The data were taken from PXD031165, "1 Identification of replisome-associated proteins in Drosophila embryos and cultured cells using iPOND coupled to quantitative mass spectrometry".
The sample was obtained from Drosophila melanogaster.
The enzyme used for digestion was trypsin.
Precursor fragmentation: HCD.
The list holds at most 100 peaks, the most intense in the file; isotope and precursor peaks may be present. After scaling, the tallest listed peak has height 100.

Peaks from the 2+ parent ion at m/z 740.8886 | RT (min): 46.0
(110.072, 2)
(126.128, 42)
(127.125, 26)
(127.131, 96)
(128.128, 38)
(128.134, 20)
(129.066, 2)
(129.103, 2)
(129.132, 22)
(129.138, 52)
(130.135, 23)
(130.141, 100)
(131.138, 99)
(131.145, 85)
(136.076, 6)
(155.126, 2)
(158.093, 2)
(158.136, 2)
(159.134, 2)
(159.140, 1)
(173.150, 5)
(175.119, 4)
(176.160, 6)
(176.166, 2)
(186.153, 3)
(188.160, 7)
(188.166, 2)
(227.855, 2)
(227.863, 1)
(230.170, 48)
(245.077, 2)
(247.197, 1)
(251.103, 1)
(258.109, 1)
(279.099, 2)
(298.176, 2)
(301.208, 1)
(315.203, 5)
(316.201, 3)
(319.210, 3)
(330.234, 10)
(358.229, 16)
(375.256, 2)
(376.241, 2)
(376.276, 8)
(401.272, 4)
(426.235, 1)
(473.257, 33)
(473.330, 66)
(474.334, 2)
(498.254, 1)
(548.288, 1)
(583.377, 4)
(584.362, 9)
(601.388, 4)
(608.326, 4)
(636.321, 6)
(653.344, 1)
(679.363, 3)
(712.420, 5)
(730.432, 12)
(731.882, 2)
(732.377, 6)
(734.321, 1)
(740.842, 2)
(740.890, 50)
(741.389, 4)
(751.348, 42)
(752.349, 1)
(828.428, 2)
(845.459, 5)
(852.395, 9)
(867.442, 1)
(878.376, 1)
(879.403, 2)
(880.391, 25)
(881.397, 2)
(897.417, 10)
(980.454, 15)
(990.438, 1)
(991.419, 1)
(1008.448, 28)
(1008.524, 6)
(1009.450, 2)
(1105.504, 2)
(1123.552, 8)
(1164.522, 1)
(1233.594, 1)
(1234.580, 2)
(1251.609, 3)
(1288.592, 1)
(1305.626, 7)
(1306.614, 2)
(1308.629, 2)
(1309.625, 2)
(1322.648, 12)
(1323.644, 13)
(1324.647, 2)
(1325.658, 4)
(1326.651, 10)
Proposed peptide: [TMT6plex]-QDYDEQPK[TMT6plex] [high]
PTMs: a TMT 6/10/11-plex tag on the N-terminus and a TMT 6/10/11-plex tag on K8 | Elemental formula: C59[13C]8H103N13[15N]2O22 | Intensity explained: 87% | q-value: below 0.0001 | Measured neutral mass: 1479.763 Da
Peak annotations:
376.276 → y1
473.330 → y2
601.388 → y3
730.432 → y4
845.459 → y5
1008.524 → y6
1123.552 → y7
358.229 → b1
473.257 → b2
636.321 → b3
751.348 → b4
880.391 → b5
1008.448 → b6
1105.504 → b7
583.377 → y3-18
584.362 → y3-17
712.420 → y4-18
828.428 → y5-17
734.321 → b4-17
990.438 → b6-18
991.419 → b6-17
330.234 → a1
608.326 → a3
852.395 → a5
980.454 → a6
731.882 → precursor-18^2+
732.377 → precursor-17^2+
740.890 → precursor^2+
245.077 → internal-DE
251.103 → internal-DY-28
258.109 → internal-EQ
279.099 → internal-DY
136.076 → Y immonium
230.170 → tag ion
126.128 → tag reporter
127.125 → tag reporter
127.131 → tag reporter
128.128 → tag reporter
128.134 → tag reporter
129.132 → tag reporter
129.138 → tag reporter
130.135 → tag reporter
130.141 → tag reporter
131.138 → tag reporter
131.145 → tag reporter
474.334 → y2 isotope
741.389 → precursor^2+ isotope
752.349 → b4 isotope
881.397 → b5 isotope
1009.450 → b6 isotope